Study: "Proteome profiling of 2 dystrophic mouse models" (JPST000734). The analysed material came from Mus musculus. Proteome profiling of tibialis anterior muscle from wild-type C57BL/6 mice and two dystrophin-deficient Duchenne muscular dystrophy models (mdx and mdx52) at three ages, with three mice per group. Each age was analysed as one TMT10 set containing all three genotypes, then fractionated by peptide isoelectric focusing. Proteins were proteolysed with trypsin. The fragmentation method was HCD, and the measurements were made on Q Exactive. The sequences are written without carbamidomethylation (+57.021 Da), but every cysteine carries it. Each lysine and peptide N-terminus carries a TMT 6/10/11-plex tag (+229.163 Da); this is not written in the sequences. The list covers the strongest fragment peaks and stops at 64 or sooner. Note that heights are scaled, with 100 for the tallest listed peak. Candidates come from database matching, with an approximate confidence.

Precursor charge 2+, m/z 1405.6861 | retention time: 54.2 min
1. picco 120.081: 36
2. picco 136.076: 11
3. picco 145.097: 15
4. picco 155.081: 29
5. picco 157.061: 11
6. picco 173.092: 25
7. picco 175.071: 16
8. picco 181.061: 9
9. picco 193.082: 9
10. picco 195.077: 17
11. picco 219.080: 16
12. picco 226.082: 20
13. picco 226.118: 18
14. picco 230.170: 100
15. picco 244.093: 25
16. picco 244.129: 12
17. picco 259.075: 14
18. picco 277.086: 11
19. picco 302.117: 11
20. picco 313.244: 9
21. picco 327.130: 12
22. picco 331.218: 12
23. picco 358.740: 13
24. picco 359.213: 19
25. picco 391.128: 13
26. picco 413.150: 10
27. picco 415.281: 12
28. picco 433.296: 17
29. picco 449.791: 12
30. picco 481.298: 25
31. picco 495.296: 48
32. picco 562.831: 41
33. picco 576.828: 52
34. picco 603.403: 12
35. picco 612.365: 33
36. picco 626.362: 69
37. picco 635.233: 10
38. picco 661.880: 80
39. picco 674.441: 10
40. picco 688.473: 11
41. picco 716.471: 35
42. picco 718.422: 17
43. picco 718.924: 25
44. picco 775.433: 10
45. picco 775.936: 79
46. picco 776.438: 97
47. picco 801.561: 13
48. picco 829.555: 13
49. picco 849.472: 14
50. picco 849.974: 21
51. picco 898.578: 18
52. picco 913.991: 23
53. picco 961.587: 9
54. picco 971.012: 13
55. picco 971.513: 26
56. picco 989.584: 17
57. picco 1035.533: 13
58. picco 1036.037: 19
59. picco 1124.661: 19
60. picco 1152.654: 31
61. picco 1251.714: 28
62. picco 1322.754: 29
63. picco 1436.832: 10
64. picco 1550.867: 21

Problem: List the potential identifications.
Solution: EKLCYVALDFENEM[Oxidation]ATAASSS (prob. 99%)

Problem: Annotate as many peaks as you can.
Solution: 120.081 (imm F) | 136.076 (imm Y) | 175.071 (y2-H2O) | 193.082 (y2) | 226.118 (internal-ATA-H2O) | 230.170 (whole tag) | 244.129 (internal-ATA) | 331.218 (a1) | 359.213 (b1) | 391.128 (internal-NEM[Oxidation]) | 688.473 (a2) | 716.471 (b2) | 801.561 (a3) | 829.555 (b3) | 849.472 (b10^2+) | 849.974 (b10^2+ isotope) | 913.991 (b11^2+) | 961.587 (a4) | 971.012 (b12^2+) | 971.513 (b12^2+ isotope) | 989.584 (b4) | 1035.533 (b13^2+) | 1036.037 (b13^2+ isotope) | 1124.661 (a5) | 1152.654 (b5) | 1251.714 (b6) | 1322.754 (b7) | 1550.867 (b9)

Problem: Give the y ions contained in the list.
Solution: y2.